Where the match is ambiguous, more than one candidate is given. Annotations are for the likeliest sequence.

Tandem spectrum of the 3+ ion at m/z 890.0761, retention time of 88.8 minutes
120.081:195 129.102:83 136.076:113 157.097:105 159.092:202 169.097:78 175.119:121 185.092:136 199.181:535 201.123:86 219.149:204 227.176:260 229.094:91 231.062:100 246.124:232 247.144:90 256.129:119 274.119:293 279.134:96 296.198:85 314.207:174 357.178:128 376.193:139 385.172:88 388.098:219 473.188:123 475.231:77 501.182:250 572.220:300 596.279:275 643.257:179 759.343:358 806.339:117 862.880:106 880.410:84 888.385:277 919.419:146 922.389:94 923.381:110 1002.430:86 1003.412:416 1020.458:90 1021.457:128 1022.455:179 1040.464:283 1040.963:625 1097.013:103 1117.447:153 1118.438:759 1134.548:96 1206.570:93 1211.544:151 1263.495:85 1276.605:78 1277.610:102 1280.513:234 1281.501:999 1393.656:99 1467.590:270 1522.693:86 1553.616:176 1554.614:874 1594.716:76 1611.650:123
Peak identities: 1467.590 y13, 1611.650 y15 +SG, 806.339 y15++, 862.880 y16++ +L, 919.419 y17++ +L, 1040.963 y20++ +GAD, 1211.544 y23++ +NNI, 247.144 b2 +VF, 475.231 b4 +NN, 129.102 y1-H2O, 219.149 a2, 120.081 imm(F)
Proposed peptide: VFNNIGADLLSGSESEN[Deamidated]REDGMQGK, doubtful, 35%; or another sequence or form, leaning, 65%
Neutral mass: 2667.206 Da

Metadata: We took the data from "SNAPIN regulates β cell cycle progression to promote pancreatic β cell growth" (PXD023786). Sample from Mus musculus. Sample conditions: strain: Min6; material: pancreatic beta cell line cells; treatment: anti-Flag pull-down; extract: Flag immunoprecipitation eluate. The proteins had been digested by trypsin. Instrument used: Orbitrap Fusion Lumos. Fragmentation used: HCD.